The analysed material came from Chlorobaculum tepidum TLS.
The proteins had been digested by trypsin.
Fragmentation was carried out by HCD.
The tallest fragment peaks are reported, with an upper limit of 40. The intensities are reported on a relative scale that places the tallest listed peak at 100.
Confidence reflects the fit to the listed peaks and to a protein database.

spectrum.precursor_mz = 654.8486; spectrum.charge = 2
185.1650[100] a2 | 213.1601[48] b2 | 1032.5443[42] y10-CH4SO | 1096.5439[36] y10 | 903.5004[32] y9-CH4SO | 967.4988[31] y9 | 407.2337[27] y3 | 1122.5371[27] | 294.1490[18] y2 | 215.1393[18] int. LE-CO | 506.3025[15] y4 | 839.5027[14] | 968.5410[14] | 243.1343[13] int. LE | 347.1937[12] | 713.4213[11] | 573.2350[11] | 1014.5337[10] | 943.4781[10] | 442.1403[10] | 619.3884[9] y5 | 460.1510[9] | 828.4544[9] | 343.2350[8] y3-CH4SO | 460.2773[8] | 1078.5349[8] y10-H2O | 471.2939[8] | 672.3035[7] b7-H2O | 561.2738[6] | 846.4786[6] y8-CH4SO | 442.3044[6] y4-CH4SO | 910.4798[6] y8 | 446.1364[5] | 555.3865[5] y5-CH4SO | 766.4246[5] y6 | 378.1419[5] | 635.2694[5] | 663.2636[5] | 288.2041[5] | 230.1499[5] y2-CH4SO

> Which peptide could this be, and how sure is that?
#1 VLEGGSM(ox)LVLM(ox)K [99%]

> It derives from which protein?
Peptidase, M16 family (CT1548, Q8KC77), residues 353 to 364.

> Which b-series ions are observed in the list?
b2.